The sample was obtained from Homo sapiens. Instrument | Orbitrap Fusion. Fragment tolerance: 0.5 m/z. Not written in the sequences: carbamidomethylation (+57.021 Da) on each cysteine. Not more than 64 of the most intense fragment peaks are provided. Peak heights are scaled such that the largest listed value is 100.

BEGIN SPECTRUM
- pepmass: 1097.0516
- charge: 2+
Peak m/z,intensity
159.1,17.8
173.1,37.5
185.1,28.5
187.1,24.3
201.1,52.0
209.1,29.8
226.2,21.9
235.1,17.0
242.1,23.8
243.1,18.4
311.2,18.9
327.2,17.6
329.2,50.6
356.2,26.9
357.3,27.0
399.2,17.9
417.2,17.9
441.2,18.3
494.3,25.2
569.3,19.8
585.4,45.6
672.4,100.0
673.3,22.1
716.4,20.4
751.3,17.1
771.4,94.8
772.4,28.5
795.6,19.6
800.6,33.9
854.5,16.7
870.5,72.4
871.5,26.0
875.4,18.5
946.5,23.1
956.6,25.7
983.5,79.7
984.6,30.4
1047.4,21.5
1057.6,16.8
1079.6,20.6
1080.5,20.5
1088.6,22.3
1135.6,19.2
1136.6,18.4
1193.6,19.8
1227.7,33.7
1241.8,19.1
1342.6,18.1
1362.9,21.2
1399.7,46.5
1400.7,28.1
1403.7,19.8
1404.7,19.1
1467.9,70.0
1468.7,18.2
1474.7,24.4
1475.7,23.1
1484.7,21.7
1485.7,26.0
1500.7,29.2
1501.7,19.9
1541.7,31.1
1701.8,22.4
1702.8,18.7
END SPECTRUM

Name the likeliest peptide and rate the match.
{"SLQYSNTGDMILVVSGSSQAK[+8.0142]": 0.99}

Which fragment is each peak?
226.2,y(2)
441.2,y(4)
585.4,y(6)
672.4,y(7)
771.4,y(8)
870.5,y(9)
983.5,y(10)
1227.7,y(12)
1342.6,y(13)
1399.7,y(14)
1500.7,y(15)
1701.8,y(17)
201.1,b(2)
329.2,b(3)
209.1,y(2)-NH3
311.2,b(3)-H2O
1193.6,b(11)-NH3
173.1,a(2)
1079.6,y(11)-NH3 or b(10)-H2O
673.3,y(7) isotope
772.4,y(8) isotope
871.5,y(9) isotope
984.6,y(10) isotope
1400.7,y(14) isotope
1501.7,y(15) isotope
1702.8,y(17) isotope

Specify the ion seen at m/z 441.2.
m/z 441.2 is assigned as y(4), that is, the last 4 residues (SQAK), charge 1+.